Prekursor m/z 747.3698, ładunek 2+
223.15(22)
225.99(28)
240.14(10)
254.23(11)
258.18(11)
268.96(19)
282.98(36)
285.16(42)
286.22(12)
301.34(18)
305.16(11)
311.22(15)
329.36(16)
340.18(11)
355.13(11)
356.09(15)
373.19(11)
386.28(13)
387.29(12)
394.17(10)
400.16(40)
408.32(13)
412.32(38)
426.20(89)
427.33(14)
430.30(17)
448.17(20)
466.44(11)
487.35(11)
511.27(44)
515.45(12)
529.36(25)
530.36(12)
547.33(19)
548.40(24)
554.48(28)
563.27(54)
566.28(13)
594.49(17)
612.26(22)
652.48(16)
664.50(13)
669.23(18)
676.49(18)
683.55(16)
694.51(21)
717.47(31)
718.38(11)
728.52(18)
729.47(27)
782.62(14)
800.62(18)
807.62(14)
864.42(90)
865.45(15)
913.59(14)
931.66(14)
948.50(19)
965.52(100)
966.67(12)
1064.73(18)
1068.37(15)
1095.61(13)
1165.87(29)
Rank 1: GDGVTVTGLM[Oxidation]NQASK
Reliability: 99%
Modifications: oxidation on M10
Chemical formula: C60H104N18O24S
Calculated mass: 1492.7192 Da
Cleavages seen: 7 of 14
From protein: Protein FAM185A (Fam185a, Q7TPD2)
Location: 335-349
Assigned peaks:
y3	305.16
b4-H2O	311.22
b4	329.36
b5-H2O	412.32
b5	430.30
b6-H2O	511.27
b6	529.36
y5	547.33
y6	694.51
b9	800.62
y8	864.42
y8 isotope	865.45
y9-NH3	948.50
y9	965.52
y9 isotope	966.67
y10	1064.73

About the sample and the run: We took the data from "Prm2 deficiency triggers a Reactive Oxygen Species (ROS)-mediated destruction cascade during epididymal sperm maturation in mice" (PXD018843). Species of origin: Mus musculus. Sperm lysed in RIPA with DTT; SDS-PAGE, lanes cut into 12 fractions, in-gel tryptic digestion; nanoAcquity LC on HSS-T3 C18 column coupled to LTQ Orbitrap Elite; label-free quantification. The protease used was trypsin. Spectra were acquired by CID fragmentation; the instrument was LTQ Orbitrap Elite. MS2 resolution: low (0.5 m/z tolerance).